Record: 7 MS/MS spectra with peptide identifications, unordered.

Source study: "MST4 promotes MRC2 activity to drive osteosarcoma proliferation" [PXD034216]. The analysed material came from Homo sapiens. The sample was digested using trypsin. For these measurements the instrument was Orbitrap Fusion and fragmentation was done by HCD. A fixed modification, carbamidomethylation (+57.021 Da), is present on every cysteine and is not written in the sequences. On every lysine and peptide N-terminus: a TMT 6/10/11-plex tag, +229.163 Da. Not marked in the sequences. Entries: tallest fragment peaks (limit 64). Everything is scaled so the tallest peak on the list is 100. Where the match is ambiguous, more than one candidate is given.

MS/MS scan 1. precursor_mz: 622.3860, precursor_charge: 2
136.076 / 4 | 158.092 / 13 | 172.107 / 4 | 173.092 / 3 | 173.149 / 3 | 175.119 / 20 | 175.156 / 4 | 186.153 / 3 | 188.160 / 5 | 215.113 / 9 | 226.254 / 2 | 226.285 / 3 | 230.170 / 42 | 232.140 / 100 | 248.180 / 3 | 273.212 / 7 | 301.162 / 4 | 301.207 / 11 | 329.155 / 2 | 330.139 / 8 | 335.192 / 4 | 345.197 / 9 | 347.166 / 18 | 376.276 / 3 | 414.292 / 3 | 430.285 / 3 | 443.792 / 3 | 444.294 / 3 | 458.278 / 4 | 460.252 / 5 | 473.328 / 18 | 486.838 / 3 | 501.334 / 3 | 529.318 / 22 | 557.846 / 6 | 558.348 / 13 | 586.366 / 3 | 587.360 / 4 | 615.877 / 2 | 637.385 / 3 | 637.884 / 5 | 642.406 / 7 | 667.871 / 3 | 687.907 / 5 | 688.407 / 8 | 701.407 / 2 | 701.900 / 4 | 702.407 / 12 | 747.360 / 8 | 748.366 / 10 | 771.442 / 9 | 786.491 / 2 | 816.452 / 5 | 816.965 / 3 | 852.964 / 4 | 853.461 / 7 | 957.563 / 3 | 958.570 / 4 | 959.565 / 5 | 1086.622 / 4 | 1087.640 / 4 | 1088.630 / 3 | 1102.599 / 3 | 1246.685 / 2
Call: DIALEPK (high, 95%)
Matched intensity: 24%; Bond coverage: 6 of 6
Explained peaks:
136.076 / 4 [none] | 158.092 / 13 [none] | 172.107 / 4 [none] | 173.092 / 3 [none] | 173.149 / 3 [none] | 175.119 / 20 [none] | 175.156 / 4 [none] | 186.153 / 3 [none] | 188.160 / 5 [none] | 215.113 / 9 [none] | 226.254 / 2 [none] | 226.285 / 3 [none] | 230.170 / 42 [whole tag] | 232.140 / 100 [none] | 248.180 / 3 [none] | 273.212 / 7 [none] | 301.162 / 4 [none] | 301.207 / 11 [none] | 329.155 / 2 [none] | 330.139 / 8 [none] | 335.192 / 4 [none] | 345.197 / 9 [b(1)] | 347.166 / 18 [none] | 376.276 / 3 [y(1)] | 414.292 / 3 [none] | 430.285 / 3 [a(2)] | 443.792 / 3 [none] | 444.294 / 3 [none] | 458.278 / 4 [b(2)] | 460.252 / 5 [none] | 473.328 / 18 [y(2)] | 486.838 / 3 [none] | 501.334 / 3 [none] | 529.318 / 22 [b(3)] | 557.846 / 6 [none] | 558.348 / 13 [none] | 586.366 / 3 [none] | 587.360 / 4 [none] | 615.877 / 2 [none] | 637.385 / 3 [none] | 637.884 / 5 [none] | 642.406 / 7 [b(4)] | 667.871 / 3 [none] | 687.907 / 5 [none] | 688.407 / 8 [none] | 701.407 / 2 [none] | 701.900 / 4 [none] | 702.407 / 12 [none] | 747.360 / 8 [none] | 748.366 / 10 [none] | 771.442 / 9 [b(5)] | 786.491 / 2 [y(5)] | 816.452 / 5 [none] | 816.965 / 3 [none] | 852.964 / 4 [none] | 853.461 / 7 [none] | 957.563 / 3 [none] | 958.570 / 4 [none] | 959.565 / 5 [none] | 1086.622 / 4 [none] | 1087.640 / 4 [none] | 1088.630 / 3 [none] | 1102.599 / 3 [none] | 1246.685 / 2 [none]

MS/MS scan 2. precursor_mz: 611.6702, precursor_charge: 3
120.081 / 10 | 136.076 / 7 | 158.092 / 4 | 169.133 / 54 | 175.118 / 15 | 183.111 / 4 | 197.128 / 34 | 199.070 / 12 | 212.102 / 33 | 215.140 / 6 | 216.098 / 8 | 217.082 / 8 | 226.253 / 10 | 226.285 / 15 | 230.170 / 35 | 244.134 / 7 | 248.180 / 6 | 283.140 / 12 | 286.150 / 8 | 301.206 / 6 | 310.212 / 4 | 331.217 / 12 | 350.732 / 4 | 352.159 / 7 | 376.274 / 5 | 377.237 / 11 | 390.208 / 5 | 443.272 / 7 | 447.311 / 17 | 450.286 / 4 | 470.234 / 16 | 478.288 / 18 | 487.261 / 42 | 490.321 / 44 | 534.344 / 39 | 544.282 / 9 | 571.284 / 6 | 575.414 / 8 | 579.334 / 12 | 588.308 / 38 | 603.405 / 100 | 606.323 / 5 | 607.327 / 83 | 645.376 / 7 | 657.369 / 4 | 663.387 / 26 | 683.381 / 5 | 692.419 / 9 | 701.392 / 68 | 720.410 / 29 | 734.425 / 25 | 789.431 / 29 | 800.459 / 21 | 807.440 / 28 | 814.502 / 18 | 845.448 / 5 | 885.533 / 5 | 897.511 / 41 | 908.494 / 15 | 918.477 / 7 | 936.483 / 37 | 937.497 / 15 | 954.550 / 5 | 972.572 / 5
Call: TFEISEPVITPSQR (very high, 99%)
Matched intensity: 61%; Bond coverage: 12 of 13
Explained peaks:
120.081 / 10 [imm(F)] | 136.076 / 7 [none] | 158.092 / 4 [y(1)-NH3] | 169.133 / 54 [internal PV-CO] | 175.118 / 15 [y(1)] | 183.111 / 4 [none] | 197.128 / 34 [internal PV] | 199.070 / 12 [internal SE-H2O] | 212.102 / 33 [none] | 215.140 / 6 [internal IT] | 216.098 / 8 [internal SQ] | 217.082 / 8 [internal SE] | 226.253 / 10 [none] | 226.285 / 15 [none] | 230.170 / 35 [whole tag] | 244.134 / 7 [y(4)++] | 248.180 / 6 [none] | 283.140 / 12 [none] | 286.150 / 8 [y(2)-NH3] | 301.206 / 6 [none] | 310.212 / 4 [internal PVI] | 331.217 / 12 [b(1)] | 350.732 / 4 [none] | 352.159 / 7 [none] | 376.274 / 5 [none] | 377.237 / 11 [none] | 390.208 / 5 [y(3)] | 443.272 / 7 [none] | 447.311 / 17 [none] | 450.286 / 4 [a(2)] | 470.234 / 16 [y(4)-NH3] | 478.288 / 18 [b(2)] | 487.261 / 42 [y(4)] | 490.321 / 44 [none] | 534.344 / 39 [none] | 544.282 / 9 [none] | 571.284 / 6 [y(5)-NH3] | 575.414 / 8 [none] | 579.334 / 12 [a(3)] | 588.308 / 38 [y(5)] | 603.405 / 100 [none] | 606.323 / 5 [none] | 607.327 / 83 [b(3)] | 645.376 / 7 [none] | 657.369 / 4 [none] | 663.387 / 26 [none] | 683.381 / 5 [y(6)-H2O] | 692.419 / 9 [a(4)] | 701.392 / 68 [y(6)] | 720.410 / 29 [b(4)] | 734.425 / 25 [none] | 789.431 / 29 [b(5)-H2O] | 800.459 / 21 [y(7)] | 807.440 / 28 [b(5)] | 814.502 / 18 [none] | 845.448 / 5 [none] | 885.533 / 5 [none] | 897.511 / 41 [y(8)] | 908.494 / 15 [a(6)] | 918.477 / 7 [b(6)-H2O] | 936.483 / 37 [b(6)] | 937.497 / 15 [none] | 954.550 / 5 [none] | 972.572 / 5 [none]

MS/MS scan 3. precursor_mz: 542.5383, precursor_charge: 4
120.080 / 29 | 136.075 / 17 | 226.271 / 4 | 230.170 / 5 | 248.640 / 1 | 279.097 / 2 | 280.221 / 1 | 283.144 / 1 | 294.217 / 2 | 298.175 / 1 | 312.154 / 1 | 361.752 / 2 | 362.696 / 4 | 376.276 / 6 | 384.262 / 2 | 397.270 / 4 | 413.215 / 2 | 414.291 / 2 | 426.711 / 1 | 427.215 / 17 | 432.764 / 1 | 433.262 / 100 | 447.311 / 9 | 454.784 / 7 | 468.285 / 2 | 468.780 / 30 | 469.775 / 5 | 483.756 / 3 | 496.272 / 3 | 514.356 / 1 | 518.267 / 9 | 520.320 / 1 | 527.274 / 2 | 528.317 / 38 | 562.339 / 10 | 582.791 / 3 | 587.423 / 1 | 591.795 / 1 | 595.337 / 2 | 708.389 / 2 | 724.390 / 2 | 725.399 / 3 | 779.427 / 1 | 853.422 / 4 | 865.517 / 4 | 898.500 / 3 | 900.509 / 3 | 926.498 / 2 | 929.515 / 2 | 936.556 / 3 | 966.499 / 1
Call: EHVEEISELFYDAK (very high, 99%)
Matched intensity: 37%; Bond coverage: 11 of 13
Explained peaks:
120.080 / 29 [imm(F)] | 136.075 / 17 [imm(Y)] | 226.271 / 4 [none] | 230.170 / 5 [whole tag] | 248.640 / 1 [b(2)++] | 279.097 / 2 [none] | 280.221 / 1 [none] | 283.144 / 1 [none] | 294.217 / 2 [none] | 298.175 / 1 [b(3)++] | 312.154 / 1 [none] | 361.752 / 2 [none] | 362.696 / 4 [b(4)++] | 376.276 / 6 [y(1)] | 384.262 / 2 [none] | 397.270 / 4 [none] | 413.215 / 2 [none] | 414.291 / 2 [none] | 426.711 / 1 [none] | 427.215 / 17 [b(5)++] | 432.764 / 1 [none] | 433.262 / 100 [none] | 447.311 / 9 [y(2)] | 454.784 / 7 [none] | 468.285 / 2 [a(2)] | 468.780 / 30 [none] | 469.775 / 5 [none] | 483.756 / 3 [b(6)++] | 496.272 / 3 [b(2)] | 514.356 / 1 [none] | 518.267 / 9 [b(7)-H2O++] | 520.320 / 1 [none] | 527.274 / 2 [b(7)++] | 528.317 / 38 [none] | 562.339 / 10 [y(3)] | 582.791 / 3 [b(8)-H2O++] | 587.423 / 1 [none] | 591.795 / 1 [b(8)++] | 595.337 / 2 [b(3)] | 708.389 / 2 [none] | 724.390 / 2 [b(4)] | 725.399 / 3 [y(4)] | 779.427 / 1 [none] | 853.422 / 4 [b(5)] | 865.517 / 4 [none] | 898.500 / 3 [none] | 900.509 / 3 [none] | 926.498 / 2 [none] | 929.515 / 2 [none] | 936.556 / 3 [none] | 966.499 / 1 [b(6)]

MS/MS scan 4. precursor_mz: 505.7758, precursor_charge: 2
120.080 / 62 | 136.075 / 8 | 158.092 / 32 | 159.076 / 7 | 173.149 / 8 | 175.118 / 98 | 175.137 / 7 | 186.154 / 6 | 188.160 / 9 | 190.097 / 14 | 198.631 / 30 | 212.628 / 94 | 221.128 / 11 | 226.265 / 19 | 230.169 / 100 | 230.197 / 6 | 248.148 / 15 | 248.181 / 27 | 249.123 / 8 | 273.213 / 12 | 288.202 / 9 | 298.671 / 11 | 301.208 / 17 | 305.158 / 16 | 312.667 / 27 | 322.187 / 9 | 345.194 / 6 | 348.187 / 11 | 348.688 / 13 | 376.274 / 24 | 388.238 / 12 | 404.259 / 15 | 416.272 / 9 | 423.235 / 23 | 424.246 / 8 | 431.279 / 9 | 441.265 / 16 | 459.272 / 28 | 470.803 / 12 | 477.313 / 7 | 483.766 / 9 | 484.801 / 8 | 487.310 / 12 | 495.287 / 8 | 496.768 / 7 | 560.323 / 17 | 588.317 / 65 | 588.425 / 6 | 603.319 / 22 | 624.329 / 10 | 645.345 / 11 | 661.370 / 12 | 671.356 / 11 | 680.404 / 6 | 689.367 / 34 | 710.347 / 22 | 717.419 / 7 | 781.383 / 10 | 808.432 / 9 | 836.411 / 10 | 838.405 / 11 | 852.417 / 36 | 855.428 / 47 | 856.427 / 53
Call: ASAETFR (very high, 99%)
Matched intensity: 46%; Bond coverage: 6 of 6
Explained peaks:
120.080 / 62 [imm(F)] | 136.075 / 8 [none] | 158.092 / 32 [y(1)-NH3] | 159.076 / 7 [none] | 173.149 / 8 [none] | 175.118 / 98 [y(1)] | 175.137 / 7 [none] | 186.154 / 6 [none] | 188.160 / 9 [none] | 190.097 / 14 [none] | 198.631 / 30 [none] | 212.628 / 94 [none] | 221.128 / 11 [none] | 226.265 / 19 [none] | 230.169 / 100 [whole tag] | 230.197 / 6 [none] | 248.148 / 15 [none] | 248.181 / 27 [none] | 249.123 / 8 [none] | 273.213 / 12 [a(1)] | 288.202 / 9 [none] | 298.671 / 11 [none] | 301.208 / 17 [b(1)] | 305.158 / 16 [y(2)-NH3] | 312.667 / 27 [none] | 322.187 / 9 [y(2)] | 345.194 / 6 [none] | 348.187 / 11 [none] | 348.688 / 13 [none] | 376.274 / 24 [none] | 388.238 / 12 [b(2)] | 404.259 / 15 [none] | 416.272 / 9 [none] | 423.235 / 23 [y(3)] | 424.246 / 8 [none] | 431.279 / 9 [a(3)] | 441.265 / 16 [b(3)-H2O] | 459.272 / 28 [b(3)] | 470.803 / 12 [none] | 477.313 / 7 [none] | 483.766 / 9 [none] | 484.801 / 8 [none] | 487.310 / 12 [none] | 495.287 / 8 [none] | 496.768 / 7 [precursor-H2O++] | 560.323 / 17 [a(4)] | 588.317 / 65 [b(4)] | 588.425 / 6 [none] | 603.319 / 22 [none] | 624.329 / 10 [none] | 645.345 / 11 [none] | 661.370 / 12 [a(5)] | 671.356 / 11 [b(5)-H2O] | 680.404 / 6 [none] | 689.367 / 34 [b(5)] | 710.347 / 22 [y(6)] | 717.419 / 7 [none] | 781.383 / 10 [none] | 808.432 / 9 [none] | 836.411 / 10 [none] | 838.405 / 11 [none] | 852.417 / 36 [none] | 855.428 / 47 [none] | 856.427 / 53 [none]

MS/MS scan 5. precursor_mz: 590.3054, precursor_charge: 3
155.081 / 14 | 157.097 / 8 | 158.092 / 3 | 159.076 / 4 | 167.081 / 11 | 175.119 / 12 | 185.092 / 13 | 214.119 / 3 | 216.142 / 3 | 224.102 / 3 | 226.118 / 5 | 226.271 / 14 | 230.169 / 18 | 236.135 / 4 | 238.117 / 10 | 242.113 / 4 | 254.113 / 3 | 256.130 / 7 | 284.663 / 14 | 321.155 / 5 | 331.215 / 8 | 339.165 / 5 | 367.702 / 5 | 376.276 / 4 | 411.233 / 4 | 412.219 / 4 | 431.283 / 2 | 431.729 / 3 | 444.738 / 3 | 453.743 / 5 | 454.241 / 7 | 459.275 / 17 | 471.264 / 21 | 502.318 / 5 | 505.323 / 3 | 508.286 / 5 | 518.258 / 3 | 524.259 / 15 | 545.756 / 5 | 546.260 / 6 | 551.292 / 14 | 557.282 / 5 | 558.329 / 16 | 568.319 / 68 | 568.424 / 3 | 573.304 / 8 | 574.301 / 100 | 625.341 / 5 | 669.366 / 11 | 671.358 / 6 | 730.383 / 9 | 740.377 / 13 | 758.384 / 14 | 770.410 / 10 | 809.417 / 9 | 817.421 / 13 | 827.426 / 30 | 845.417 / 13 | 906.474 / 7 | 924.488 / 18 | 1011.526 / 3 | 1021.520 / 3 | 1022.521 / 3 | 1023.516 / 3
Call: TQDPSSPGTTPPQAR (very high, 99%)
Matched intensity: 78%; Bond coverage: 12 of 14
Explained peaks:
155.081 / 14 [internal PG] | 157.097 / 8 [internal PS-CO] | 158.092 / 3 [y(1)-NH3] | 159.076 / 4 [internal GT] | 167.081 / 11 [internal PS-H2O] | 175.119 / 12 [y(1)] | 185.092 / 13 [internal PS] | 214.119 / 3 [none] | 216.142 / 3 [none] | 224.102 / 3 [internal SPG-H2O] | 226.118 / 5 [internal PQ] | 226.271 / 14 [none] | 230.169 / 18 [whole tag] | 236.135 / 4 [y(4)++] | 238.117 / 10 [internal PGT-H2O] | 242.113 / 4 [internal SPG] | 254.113 / 3 [none] | 256.130 / 7 [internal PGT] | 284.663 / 14 [y(5)++] | 321.155 / 5 [none] | 331.215 / 8 [b(1)] | 339.165 / 5 [none] | 367.702 / 5 [none] | 376.276 / 4 [none] | 411.233 / 4 [none] | 412.219 / 4 [none] | 431.283 / 2 [a(2)] | 431.729 / 3 [none] | 444.738 / 3 [none] | 453.743 / 5 [y(9)-H2O++] | 454.241 / 7 [y(4)-NH3] | 459.275 / 17 [b(2)] | 471.264 / 21 [y(4)] | 502.318 / 5 [none] | 505.323 / 3 [none] | 508.286 / 5 [none] | 518.258 / 3 [none] | 524.259 / 15 [none] | 545.756 / 5 [none] | 546.260 / 6 [none] | 551.292 / 14 [y(5)-NH3] | 557.282 / 5 [b(3)-NH3] | 558.329 / 16 [none] | 568.319 / 68 [y(5)] | 568.424 / 3 [none] | 573.304 / 8 [none] | 574.301 / 100 [b(3)] | 625.341 / 5 [none] | 669.366 / 11 [y(6)] | 671.358 / 6 [b(4)] | 730.383 / 9 [none] | 740.377 / 13 [b(5)-H2O] | 758.384 / 14 [b(5)] | 770.410 / 10 [y(7)] | 809.417 / 9 [y(8)-H2O] | 817.421 / 13 [a(6)] | 827.426 / 30 [y(8)] | 845.417 / 13 [b(6)] | 906.474 / 7 [y(9)-H2O] | 924.488 / 18 [y(9)] | 1011.526 / 3 [y(10)] | 1021.520 / 3 [none] | 1022.521 / 3 [none] | 1023.516 / 3 [none]

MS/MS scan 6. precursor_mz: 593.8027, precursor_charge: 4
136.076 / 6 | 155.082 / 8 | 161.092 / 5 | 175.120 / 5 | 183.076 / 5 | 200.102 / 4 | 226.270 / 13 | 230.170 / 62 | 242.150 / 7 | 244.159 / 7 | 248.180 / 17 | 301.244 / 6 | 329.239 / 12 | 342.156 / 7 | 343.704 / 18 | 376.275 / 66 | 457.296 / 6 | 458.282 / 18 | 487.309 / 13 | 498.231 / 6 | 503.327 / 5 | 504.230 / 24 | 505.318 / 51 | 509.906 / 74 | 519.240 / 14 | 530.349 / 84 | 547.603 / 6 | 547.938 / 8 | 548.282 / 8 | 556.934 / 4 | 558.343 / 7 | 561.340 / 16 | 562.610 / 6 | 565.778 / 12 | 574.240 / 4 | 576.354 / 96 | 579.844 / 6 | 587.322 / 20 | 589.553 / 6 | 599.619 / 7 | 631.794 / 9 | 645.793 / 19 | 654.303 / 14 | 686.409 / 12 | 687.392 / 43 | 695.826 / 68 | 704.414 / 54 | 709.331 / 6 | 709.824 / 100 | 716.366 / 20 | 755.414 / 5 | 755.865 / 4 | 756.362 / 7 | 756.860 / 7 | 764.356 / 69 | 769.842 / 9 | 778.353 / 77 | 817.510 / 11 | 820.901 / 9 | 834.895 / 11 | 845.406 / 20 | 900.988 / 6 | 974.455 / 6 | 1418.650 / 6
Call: VEEEEERCQHLQAEK (very high, 99%)
Matched intensity: 60%; Bond coverage: 14 of 14
Explained peaks:
136.076 / 6 [none] | 155.082 / 8 [none] | 161.092 / 5 [none] | 175.120 / 5 [none] | 183.076 / 5 [none] | 200.102 / 4 [internal QA] | 226.270 / 13 [none] | 230.170 / 62 [whole tag] | 242.150 / 7 [internal LQ] | 244.159 / 7 [y(2)-H2O++] | 248.180 / 17 [none] | 301.244 / 6 [a(1)] | 329.239 / 12 [b(1)] | 342.156 / 7 [none] | 343.704 / 18 [y(4)-H2O++] | 376.275 / 66 [y(1)] | 457.296 / 6 [none] | 458.282 / 18 [b(2)] | 487.309 / 13 [y(2)-H2O] | 498.231 / 6 [none] | 503.327 / 5 [none] | 504.230 / 24 [none] | 505.318 / 51 [y(2)] | 509.906 / 74 [none] | 519.240 / 14 [b(10)+++] | 530.349 / 84 [none] | 547.603 / 6 [none] | 547.938 / 8 [none] | 548.282 / 8 [none] | 556.934 / 4 [b(11)+++] | 558.343 / 7 [y(3)-H2O] | 561.340 / 16 [none] | 562.610 / 6 [none] | 565.778 / 12 [b(7)++] | 574.240 / 4 [internal ERCQ] | 576.354 / 96 [y(3)] | 579.844 / 6 [none] | 587.322 / 20 [b(3)] | 589.553 / 6 [precursor-NH3++++] | 599.619 / 7 [b(12)+++] | 631.794 / 9 [none] | 645.793 / 19 [b(8)++] | 654.303 / 14 [none] | 686.409 / 12 [y(4)-H2O] | 687.392 / 43 [y(4)-NH3] | 695.826 / 68 [none] | 704.414 / 54 [y(4)] | 709.331 / 6 [none] | 709.824 / 100 [b(9)++] | 716.366 / 20 [b(4)] | 755.414 / 5 [none] | 755.865 / 4 [none] | 756.362 / 7 [none] | 756.860 / 7 [none] | 764.356 / 69 [none] | 769.842 / 9 [b(10)-NH3++] | 778.353 / 77 [b(10)++] | 817.510 / 11 [none] | 820.901 / 9 [none] | 834.895 / 11 [b(11)++] | 845.406 / 20 [b(5)] | 900.988 / 6 [none] | 974.455 / 6 [b(6)] | 1418.650 / 6 [b(9)]

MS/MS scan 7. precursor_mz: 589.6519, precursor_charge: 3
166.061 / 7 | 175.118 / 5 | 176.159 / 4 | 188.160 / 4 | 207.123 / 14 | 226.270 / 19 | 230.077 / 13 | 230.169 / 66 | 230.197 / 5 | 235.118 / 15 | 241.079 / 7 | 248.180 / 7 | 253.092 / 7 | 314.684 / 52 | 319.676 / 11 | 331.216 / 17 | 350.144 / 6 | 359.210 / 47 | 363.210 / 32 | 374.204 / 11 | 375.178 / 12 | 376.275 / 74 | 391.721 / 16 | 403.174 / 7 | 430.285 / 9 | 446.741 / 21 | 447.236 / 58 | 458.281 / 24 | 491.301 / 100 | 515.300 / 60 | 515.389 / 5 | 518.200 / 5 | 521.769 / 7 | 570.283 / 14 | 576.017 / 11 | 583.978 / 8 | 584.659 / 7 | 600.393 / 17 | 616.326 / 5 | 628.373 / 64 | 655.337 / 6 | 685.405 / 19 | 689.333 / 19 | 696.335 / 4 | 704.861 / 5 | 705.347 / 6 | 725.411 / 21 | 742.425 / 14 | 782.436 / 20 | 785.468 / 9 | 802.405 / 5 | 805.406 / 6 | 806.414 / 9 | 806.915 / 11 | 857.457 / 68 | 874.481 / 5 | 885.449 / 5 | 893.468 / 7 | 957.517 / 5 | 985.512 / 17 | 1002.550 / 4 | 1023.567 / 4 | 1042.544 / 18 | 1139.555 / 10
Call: EVGIGGDQGPHDK (very high, 99%)
Matched intensity: 74%; Bond coverage: 12 of 12
Explained peaks:
166.061 / 7 [none] | 175.118 / 5 [none] | 176.159 / 4 [none] | 188.160 / 4 [none] | 207.123 / 14 [internal PH-CO] | 226.270 / 19 [none] | 230.077 / 13 [internal GGD] | 230.169 / 66 [whole tag] | 230.197 / 5 [none] | 235.118 / 15 [internal PH] | 241.079 / 7 [none] | 248.180 / 7 [none] | 253.092 / 7 [internal HD] | 314.684 / 52 [y(3)++] | 319.676 / 11 [none] | 331.216 / 17 [a(1)] | 350.144 / 6 [internal PHD] | 359.210 / 47 [b(1)] | 363.210 / 32 [y(4)++] | 374.204 / 11 [none] | 375.178 / 12 [none] | 376.275 / 74 [y(1)] | 391.721 / 16 [y(5)++] | 403.174 / 7 [none] | 430.285 / 9 [a(2)] | 446.741 / 21 [y(6)-H2O++] | 447.236 / 58 [y(6)-NH3++] | 458.281 / 24 [b(2)] | 491.301 / 100 [y(2)] | 515.300 / 60 [b(3)] | 515.389 / 5 [none] | 518.200 / 5 [none] | 521.769 / 7 [none] | 570.283 / 14 [y(9)++] | 576.017 / 11 [none] | 583.978 / 8 [precursor-NH3+++] | 584.659 / 7 [none] | 600.393 / 17 [none] | 616.326 / 5 [none] | 628.373 / 64 [none] | 655.337 / 6 [y(11)++] | 685.405 / 19 [b(5)] | 689.333 / 19 [none] | 696.335 / 4 [b(12)++] | 704.861 / 5 [y(12)++] | 705.347 / 6 [none] | 725.411 / 21 [y(4)] | 742.425 / 14 [b(6)] | 782.436 / 20 [y(5)] | 785.468 / 9 [none] | 802.405 / 5 [none] | 805.406 / 6 [none] | 806.414 / 9 [none] | 806.915 / 11 [none] | 857.457 / 68 [b(7)] | 874.481 / 5 [none] | 885.449 / 5 [none] | 893.468 / 7 [y(6)-NH3] | 957.517 / 5 [a(8)] | 985.512 / 17 [b(8)] | 1002.550 / 4 [none] | 1023.567 / 4 [none] | 1042.544 / 18 [b(9)] | 1139.555 / 10 [y(9)]